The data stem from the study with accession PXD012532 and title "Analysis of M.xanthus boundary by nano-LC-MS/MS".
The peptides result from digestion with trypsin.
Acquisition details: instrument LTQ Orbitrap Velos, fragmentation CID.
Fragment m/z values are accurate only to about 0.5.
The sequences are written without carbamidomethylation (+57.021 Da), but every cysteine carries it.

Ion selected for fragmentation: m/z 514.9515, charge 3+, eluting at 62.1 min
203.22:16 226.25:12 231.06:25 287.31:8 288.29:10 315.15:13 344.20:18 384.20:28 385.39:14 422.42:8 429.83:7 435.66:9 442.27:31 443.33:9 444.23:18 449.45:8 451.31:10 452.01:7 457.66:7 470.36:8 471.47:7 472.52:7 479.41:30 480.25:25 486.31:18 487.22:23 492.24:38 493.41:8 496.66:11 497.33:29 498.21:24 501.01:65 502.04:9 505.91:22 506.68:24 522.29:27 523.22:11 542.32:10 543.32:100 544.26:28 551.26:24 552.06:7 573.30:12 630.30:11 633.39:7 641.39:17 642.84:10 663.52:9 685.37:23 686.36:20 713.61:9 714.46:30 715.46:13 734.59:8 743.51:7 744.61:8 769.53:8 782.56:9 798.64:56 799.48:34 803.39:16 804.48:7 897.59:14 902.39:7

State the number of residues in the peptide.
14 residues in total.

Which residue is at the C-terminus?
That is arginine (R).

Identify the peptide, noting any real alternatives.
FNLRPGDTVTGPIR [99%]

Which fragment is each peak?
ion	m/z
y2 +IR	288.29
y4 +GP	442.27
y5 +T	543.32
y7 +TV	743.51
y8^2 +D	429.83
y10^2 +PG	506.68
y12^2 +LR	641.39
b6	685.37
b8^2 +DT	451.31
b9^2 +V	501.01
b10^2 +T	551.26
y9-H2O^2	449.45
b9-H2O^2 or b9-NH3^2	492.24
y4 iso1	443.33
y5 iso1	544.26

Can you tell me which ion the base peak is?
Peak at m/z 543.32, assigned y5: the last 5 residues (TGPIR), charge 1+.

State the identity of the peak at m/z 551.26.
Ion: b10^2. m/z: 551.26. Corresponds to the first 10 residues (FNLRPGDTVT), charge 2+.